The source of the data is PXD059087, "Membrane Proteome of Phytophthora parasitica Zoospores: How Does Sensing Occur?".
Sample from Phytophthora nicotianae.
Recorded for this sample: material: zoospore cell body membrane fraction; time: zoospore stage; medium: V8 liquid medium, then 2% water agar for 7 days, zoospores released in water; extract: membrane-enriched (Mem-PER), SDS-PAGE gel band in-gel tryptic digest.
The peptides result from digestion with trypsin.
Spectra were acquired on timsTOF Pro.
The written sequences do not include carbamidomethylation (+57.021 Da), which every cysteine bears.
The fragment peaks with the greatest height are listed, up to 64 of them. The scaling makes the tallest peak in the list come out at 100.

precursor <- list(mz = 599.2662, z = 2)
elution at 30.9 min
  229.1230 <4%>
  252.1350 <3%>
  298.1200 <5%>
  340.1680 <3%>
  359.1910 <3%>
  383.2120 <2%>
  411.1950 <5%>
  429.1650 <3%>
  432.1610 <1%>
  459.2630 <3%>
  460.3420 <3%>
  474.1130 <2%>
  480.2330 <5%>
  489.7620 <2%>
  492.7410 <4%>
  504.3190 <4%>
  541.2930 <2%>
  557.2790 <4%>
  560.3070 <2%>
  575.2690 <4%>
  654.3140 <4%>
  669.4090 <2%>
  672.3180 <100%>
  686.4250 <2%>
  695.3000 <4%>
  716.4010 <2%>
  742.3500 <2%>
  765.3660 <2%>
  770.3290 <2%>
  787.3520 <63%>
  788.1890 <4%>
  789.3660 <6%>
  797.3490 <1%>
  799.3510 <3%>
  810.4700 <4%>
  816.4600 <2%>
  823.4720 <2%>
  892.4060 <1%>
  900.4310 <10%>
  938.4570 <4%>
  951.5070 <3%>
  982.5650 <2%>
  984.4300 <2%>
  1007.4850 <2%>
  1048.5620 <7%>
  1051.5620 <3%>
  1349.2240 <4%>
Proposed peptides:
- [-17.0265]-QWIDPDTDPK, 0.90
Modified residues: cyclisation to pyroglutamate on the N-terminus
Neutral mass: 1196.518 Da
Interpreted peaks:
b2	298.1200
y3	359.1910
a3	383.2120
b3	411.1950
int DPDT	429.1650
y5	575.2690
y6-H2O	654.3140
y6	672.3180
y7-NH3	770.3290
y7	787.3520
y8	900.4310